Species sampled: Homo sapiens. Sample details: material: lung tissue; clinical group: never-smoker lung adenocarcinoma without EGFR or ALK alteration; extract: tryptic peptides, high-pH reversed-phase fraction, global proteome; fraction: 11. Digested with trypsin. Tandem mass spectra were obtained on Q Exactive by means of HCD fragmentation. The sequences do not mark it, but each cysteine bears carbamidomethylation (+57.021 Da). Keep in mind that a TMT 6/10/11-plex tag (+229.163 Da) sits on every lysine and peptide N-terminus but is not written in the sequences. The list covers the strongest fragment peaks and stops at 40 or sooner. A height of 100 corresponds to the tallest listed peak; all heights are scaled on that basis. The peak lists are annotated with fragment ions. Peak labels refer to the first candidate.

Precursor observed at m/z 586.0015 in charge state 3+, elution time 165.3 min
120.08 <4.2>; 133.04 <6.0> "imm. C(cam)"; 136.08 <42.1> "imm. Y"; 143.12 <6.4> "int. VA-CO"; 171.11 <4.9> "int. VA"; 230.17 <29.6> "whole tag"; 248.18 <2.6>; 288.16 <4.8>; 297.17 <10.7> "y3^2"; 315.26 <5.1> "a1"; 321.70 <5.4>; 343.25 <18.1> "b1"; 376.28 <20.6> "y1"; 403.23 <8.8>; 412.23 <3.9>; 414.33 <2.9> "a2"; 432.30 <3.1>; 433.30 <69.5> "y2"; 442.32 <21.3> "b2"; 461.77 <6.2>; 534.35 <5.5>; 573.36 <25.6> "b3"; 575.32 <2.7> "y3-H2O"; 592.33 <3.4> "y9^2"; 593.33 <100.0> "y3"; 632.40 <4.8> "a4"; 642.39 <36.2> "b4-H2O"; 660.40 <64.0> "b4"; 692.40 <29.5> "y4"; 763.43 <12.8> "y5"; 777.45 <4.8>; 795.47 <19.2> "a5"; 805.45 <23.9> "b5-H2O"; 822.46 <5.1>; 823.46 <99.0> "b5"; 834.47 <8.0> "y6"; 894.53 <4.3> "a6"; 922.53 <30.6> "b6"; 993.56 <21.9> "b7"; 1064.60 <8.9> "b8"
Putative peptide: LVMSYVAAVCGK
Estimated confidence: 99%
Theoretical neutral mass: 1754.9829 Da
Precursor mass error: -0.1 ppm
Intensity explained: 93%
Cleavages seen: 11 of 11
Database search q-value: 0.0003
Neutral mass: 1754.983 Da
Residues whose order the peaks leave open: none